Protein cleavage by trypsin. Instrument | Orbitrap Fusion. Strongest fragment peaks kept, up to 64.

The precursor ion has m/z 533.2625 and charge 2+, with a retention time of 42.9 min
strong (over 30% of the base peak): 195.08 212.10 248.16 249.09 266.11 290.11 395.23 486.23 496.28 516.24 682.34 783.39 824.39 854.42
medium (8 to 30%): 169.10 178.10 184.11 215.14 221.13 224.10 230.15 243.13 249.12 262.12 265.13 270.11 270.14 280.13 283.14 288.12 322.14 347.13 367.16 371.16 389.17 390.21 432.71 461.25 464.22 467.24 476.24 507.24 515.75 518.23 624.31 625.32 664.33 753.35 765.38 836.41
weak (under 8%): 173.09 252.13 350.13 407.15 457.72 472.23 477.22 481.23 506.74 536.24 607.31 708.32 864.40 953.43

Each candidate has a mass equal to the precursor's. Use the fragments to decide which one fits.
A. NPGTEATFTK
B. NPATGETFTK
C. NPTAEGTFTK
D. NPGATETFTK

Answer: B
Per candidate, the matched b and y ions number 6 for A, 10 for B, 7 for C and 7 for D.

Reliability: 99%
Ions assigned: 783.39 y7+, 682.34 y6+, 212.10 b2+, 248.16 y2+, 854.42 y8+, 266.11 b3-NH3+, 195.08 b2-NH3+, 496.28 y4+, 395.23 y3+, 476.24 y9++, 625.32 y5+, 184.11 a2+, 169.10 int(PA), 467.24 y9-H2O++, 283.14 b3+, 265.13 b3-H2O+, 288.12 int(TGE), 230.15 y2-H2O+, 836.41 y8-H2O+, 765.38 y7-H2O+, 249.12 int(TF), 664.33 y6-H2O+, 270.11 int(TGE-H2O), 389.17 int(TGET), 221.13 int(TF-CO), 367.16 b4-NH3+, 270.14 int(PAT), 607.31 y5-H2O+, 252.13 int(PAT-H2O), 173.09 int(AT)